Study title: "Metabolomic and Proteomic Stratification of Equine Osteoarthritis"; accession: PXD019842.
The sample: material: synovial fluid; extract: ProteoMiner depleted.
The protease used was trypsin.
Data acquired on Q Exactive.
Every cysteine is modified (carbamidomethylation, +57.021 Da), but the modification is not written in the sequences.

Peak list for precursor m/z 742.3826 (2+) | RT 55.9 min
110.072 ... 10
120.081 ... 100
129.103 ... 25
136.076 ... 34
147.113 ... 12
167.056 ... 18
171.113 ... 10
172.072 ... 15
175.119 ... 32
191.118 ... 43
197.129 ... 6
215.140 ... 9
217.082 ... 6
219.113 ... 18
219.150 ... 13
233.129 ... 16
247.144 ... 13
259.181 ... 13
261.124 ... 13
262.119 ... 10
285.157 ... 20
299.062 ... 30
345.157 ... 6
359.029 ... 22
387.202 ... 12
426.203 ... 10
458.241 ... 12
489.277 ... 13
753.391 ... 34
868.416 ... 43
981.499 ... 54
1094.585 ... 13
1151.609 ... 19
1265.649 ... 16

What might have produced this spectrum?
AFNGLLDTYSVQR
Probability: 99%

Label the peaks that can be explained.
- y1, 175.12
- y4, 489.28
- y6, 753.39
- y7, 868.42
- y8, 981.50
- y9, 1094.59
- y10, 1151.61
- y11, 1265.65
- b2, 219.11
- y7-NH3++, 426.20
- a2, 191.12
- int. GL, 171.11
- int. NG, 172.07
- int. DT, 217.08
- int. FN, 262.12
- int. NGL, 285.16
- F immonium, 120.08
- Y immonium, 136.08

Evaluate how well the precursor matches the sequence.
The calculated m/z comes out at 742.3806, for an error of +2.7 ppm.

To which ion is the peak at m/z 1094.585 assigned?
m/z 1094.585 corresponds to y9, i.e. the last 9 residues (LLDTYSVQR), charge 1+.

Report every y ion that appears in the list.
y1, y4, y6, y7, y8, y9, y10 and y11.